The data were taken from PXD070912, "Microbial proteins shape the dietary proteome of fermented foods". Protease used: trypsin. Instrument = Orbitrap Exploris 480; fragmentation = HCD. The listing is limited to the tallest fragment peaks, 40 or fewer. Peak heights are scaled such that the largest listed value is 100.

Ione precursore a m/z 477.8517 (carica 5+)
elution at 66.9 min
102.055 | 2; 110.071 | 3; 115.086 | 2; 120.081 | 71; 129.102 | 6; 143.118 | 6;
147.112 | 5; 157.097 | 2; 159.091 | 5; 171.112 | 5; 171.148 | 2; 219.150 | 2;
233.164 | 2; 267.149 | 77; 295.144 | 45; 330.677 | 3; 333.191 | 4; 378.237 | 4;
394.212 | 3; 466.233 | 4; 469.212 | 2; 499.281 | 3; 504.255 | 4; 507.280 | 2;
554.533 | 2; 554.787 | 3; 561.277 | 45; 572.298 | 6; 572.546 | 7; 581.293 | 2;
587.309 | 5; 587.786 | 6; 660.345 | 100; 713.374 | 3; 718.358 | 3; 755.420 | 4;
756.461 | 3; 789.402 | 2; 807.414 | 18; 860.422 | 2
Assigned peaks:
- 102.055: E immonium
- 110.071: H immonium
- 120.081: F immonium
- 129.102: y1-H2O
- 143.118: a2
- 147.112: y1
- 159.091: W immonium
- 171.112: b2
- 466.233: y9(2+)
- 581.293: y5
- 587.786: y11(2+)
- 718.358: y6
- 860.422: y8
Best hit: VAADLRDKATAVGWAAAHFSAEK, 0.90
Molecular formula: C106H165N31O32
Error: -0.7 ppm
Intensity explained: 25%
Bonds covered: 7 of 22
Residues whose order the peaks leave open: V1-A2, A3-V12, G13-W14, F19-E22